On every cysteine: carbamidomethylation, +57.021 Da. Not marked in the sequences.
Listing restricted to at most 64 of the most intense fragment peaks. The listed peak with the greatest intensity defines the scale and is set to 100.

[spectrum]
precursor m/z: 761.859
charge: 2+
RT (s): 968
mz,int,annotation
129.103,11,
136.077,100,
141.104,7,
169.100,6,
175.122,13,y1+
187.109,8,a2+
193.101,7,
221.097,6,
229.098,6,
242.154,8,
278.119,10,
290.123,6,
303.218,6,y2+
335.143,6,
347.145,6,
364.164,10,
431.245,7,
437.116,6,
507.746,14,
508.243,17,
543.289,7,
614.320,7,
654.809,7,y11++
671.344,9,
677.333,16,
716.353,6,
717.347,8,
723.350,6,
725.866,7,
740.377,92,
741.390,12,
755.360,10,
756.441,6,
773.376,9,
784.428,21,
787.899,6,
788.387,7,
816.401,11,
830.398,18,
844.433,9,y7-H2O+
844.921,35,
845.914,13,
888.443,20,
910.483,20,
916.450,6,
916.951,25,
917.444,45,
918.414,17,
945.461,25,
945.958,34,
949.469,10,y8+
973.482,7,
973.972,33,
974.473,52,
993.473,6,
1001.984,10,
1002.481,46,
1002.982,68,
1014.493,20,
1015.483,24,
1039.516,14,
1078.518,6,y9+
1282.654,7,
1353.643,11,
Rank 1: DVTEESVTEDDKR
How sure: fairly high
Monoisotopic mass: 1521.6795 Da
Matched intensity: 6%
Bonds covered: 5 of 12
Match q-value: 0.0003
Protein: Overexpressed in colon carcinoma 1 protein (OCC1, Q8TAD7)
Location: 23-35
Stretches of unproven order: D1-V2, T3-E4, S6-D11

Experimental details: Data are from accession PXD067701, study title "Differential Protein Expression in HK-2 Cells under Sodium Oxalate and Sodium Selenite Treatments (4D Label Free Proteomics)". The analysed material came from Homo sapiens. Experimental condition: strain: HK-2; material: cells. Enzyme used for proteolysis: trypsin. The instrument in this experiment was Q Exactive; ions were fragmented by HCD.